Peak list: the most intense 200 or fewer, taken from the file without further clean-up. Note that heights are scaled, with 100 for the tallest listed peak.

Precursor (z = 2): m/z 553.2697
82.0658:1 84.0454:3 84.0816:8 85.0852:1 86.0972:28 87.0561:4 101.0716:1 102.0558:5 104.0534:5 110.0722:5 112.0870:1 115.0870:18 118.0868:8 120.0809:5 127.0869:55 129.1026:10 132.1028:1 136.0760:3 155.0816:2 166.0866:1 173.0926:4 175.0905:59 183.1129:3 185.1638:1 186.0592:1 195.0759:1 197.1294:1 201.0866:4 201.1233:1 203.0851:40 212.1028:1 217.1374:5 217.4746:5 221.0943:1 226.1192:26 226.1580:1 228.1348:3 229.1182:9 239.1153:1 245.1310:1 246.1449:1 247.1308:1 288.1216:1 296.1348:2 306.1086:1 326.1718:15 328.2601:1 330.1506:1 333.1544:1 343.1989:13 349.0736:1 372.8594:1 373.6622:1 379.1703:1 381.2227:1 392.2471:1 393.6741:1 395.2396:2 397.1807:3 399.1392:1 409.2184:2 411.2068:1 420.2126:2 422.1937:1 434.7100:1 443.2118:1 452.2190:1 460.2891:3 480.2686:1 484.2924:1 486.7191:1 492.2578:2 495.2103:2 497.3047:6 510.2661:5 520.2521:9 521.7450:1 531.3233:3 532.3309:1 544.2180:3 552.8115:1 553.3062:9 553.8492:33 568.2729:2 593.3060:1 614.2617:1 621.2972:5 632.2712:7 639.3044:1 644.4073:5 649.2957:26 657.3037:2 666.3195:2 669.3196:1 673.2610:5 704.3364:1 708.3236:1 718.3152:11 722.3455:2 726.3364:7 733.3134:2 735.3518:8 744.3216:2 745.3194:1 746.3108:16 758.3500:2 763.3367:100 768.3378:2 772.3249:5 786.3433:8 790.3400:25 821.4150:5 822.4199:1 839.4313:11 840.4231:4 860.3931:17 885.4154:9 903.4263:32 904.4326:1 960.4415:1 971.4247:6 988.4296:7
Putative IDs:
- RESFENPQV	99%
Molecular formula: C47H72N14O17 | Mass error: +4.4 ppm | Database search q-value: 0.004 | From protein: Microtubule-associated tumor suppressor 1 (MTUS1, Q9ULD2) | Position in protein: 225-233 | Measured neutral mass: 1104.525 Da | Residues whose order the peaks leave open: R1-F4
What each peak is: 118.0868 y1+ +V, 246.1449 y2+ +Q, 343.1989 y3+ +P, 520.2521 b4+, 649.2957 b5+ +E, 763.3367 b6+ +N, 860.3931 b7+ +P, 228.1348 y2-H2O+, 229.1182 y2-NH3+, 326.1718 y3-NH3+, 568.2729 y5-H2O+, 632.2712 b5-NH3+, 746.3108 b6-NH3+, 373.6622 b6-NH3++, 971.4247 b8-NH3+, 492.2578 a4+, 621.2972 a5+, 84.0454 imm. E-H2O, 87.0561 imm. N, 101.0716 imm. Q, 102.0558 imm. E, 112.0870 imm. R-NH3, 120.0809 imm. F

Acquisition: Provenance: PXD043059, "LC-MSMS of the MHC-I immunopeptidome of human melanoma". The sample derives from Homo sapiens. Recorded for this sample: extract: MHC class I immunoprecipitated peptides. Digestion protocol: none (no protease). Note that the instrument was orbitrap.